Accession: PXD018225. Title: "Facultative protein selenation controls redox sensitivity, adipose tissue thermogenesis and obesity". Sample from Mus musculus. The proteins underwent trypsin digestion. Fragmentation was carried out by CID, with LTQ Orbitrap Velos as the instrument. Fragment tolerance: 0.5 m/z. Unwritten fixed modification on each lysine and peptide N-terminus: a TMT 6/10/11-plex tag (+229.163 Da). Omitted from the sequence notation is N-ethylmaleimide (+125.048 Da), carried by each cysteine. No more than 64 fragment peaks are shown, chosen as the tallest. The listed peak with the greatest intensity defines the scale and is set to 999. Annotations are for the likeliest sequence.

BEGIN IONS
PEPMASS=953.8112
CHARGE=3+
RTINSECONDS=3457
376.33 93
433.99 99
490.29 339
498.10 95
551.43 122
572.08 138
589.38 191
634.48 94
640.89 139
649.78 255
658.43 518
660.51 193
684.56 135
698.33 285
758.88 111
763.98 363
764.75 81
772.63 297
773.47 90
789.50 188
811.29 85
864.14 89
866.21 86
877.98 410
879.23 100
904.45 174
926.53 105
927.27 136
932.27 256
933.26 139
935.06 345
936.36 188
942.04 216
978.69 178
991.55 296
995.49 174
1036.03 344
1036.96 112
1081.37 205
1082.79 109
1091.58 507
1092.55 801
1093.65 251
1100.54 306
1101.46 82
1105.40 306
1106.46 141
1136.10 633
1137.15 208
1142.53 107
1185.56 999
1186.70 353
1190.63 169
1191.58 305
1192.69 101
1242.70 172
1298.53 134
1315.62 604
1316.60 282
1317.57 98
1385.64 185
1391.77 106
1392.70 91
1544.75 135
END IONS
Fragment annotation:
y1 376.33
b6++ 433.99
y2 490.29
b3 551.43
y3 589.38
y10++ 658.43
y4 660.51
b4 698.33
y11++ or b11++ 772.63
y5 789.50
b13++ 877.98
y6 904.45
b14++ 935.06
b15++ 978.69
y7 991.55
b7 995.49
b16++ 1036.03
y17++ 1081.37
b17-H2O++ 1091.58
b17++ 1100.54
y8 1105.40
y8 13C 1106.46
b18++ 1136.10
b8 1142.53
b19++ 1185.56
b20++ 1242.70
y10 1315.62
b11 1544.75
Leading candidate: AHIM[Oxidation]PAEFSSCPLNSDEAVNK (high, 99%)
Molecular formula: C118[13C]8H197N29[15N]2O40S2; Calculated mass: 2858.3985 Da; Intensity explained: 57%; Bonds covered: 14 of 20; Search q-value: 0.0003